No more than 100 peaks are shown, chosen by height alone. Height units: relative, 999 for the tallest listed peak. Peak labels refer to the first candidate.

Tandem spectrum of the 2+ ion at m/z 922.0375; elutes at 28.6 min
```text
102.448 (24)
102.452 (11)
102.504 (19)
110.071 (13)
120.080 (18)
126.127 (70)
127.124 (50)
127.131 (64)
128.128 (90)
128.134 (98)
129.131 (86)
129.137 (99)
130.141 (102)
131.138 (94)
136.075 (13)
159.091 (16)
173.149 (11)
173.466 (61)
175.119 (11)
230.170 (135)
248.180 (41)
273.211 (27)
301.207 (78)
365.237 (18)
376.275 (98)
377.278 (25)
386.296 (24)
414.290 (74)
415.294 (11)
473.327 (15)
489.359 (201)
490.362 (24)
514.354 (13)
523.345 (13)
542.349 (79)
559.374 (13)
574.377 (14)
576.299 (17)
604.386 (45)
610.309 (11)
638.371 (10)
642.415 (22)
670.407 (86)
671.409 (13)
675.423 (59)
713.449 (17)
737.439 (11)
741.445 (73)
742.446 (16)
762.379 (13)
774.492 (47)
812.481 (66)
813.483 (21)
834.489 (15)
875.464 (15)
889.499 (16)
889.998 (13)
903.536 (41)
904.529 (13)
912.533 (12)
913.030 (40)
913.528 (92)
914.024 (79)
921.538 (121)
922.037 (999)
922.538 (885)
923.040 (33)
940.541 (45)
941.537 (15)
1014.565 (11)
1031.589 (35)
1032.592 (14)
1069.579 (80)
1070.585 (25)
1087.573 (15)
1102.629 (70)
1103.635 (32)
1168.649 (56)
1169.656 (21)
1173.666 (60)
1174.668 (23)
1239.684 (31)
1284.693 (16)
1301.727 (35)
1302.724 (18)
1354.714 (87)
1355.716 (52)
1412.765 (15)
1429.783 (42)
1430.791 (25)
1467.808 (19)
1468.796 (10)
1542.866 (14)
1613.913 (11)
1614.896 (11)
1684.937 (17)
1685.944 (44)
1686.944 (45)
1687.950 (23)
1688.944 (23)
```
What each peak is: 376.275 (y1 +K[TMT6plex]), 489.359 (y2 +L), 604.386 (y3 +D), 675.423 (y4 +A), 774.492 (y5 +V), 903.536 (y6 +E), 1031.589 (y7 +Q), 1102.629 (y8 +A), 1173.666 (y9 +A), 1301.727 (y10 +Q), 1429.783 (y11 +Q), 1542.866 (y12 +I), 301.207 (b1 +[TMT6plex]-A), 414.290 (b2 +I), 542.349 (b3 +Q), 670.407 (b4 +Q), 741.445 (b5 +A), 812.481 (b6 +A), 940.541 (b7 +Q), 1069.579 (b8 +E), 1168.649 (b9 +V), 1239.684 (b10 +A), 1354.714 (b11 +D), 1467.808 (b12 +L), 1014.565 (y7-NH3), 1284.693 (y10-NH3), 1412.765 (y11-NH3), 273.211 (a1), 386.296 (a2), 514.354 (a3), 642.415 (a4), 713.449 (a5), 913.030 (prec-H2O++), 913.528 (prec-NH3++), 922.037 (prec++), 230.170 (cleaved tag), 126.127 (reporter ion), 127.124 (reporter ion), 127.131 (reporter ion), 128.128 (reporter ion), 128.134 (reporter ion), 129.131 (reporter ion), 129.137 (reporter ion), 130.141 (reporter ion), 131.138 (reporter ion), 377.278 (y1 iso1), 415.294 (b2 iso1), 490.362 (y2 iso1), 671.409 (b4 iso1), 742.446 (b5 iso1), 813.483 (b6 iso1), 914.024 (prec-NH3++ iso1), 922.538 (prec++ iso1), 923.040 (prec++ iso2), 941.537 (b7 iso1), 1032.592 (y7 iso1), 1070.585 (b8 iso1), 1103.635 (y8 iso1), 1169.656 (b9 iso1), 1174.668 (y9 iso1), 1302.724 (y10 iso1), 1355.716 (b11 iso1), 1430.791 (y11 iso1)
Proposed peptides:
#1 [TMT6plex]-AIQQAAQEVADLK[TMT6plex], secure
Formula: C75[13C]8H141N19[15N]2O25
Monoisotopic mass: 1842.0617 Da
Explained intensity: 87%
Source protein: fumarate hydratase (CTHT_0012530, G0S168)
Location: 147-159
Protein's organism: Chaetomium thermophilum
Neutral mass: 1842.060 Da
Residues whose order the peaks leave open: none

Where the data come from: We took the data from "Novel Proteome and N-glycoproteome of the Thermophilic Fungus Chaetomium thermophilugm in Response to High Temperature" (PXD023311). Sample: Thermochaetoides thermophila. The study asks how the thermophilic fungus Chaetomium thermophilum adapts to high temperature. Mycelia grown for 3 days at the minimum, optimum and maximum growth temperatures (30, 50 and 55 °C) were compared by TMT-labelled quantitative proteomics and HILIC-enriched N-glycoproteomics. Sample details: strain: CGMCC 3.17990; material: mycelium; medium: CCM medium; time: 3 days growth; temperature: 30, 50 and 55 °C mixed in one TMT set; fraction: 2. The digesting enzyme was trypsin. MS2 spectra: HCD, acquired on Q Exactive Plus.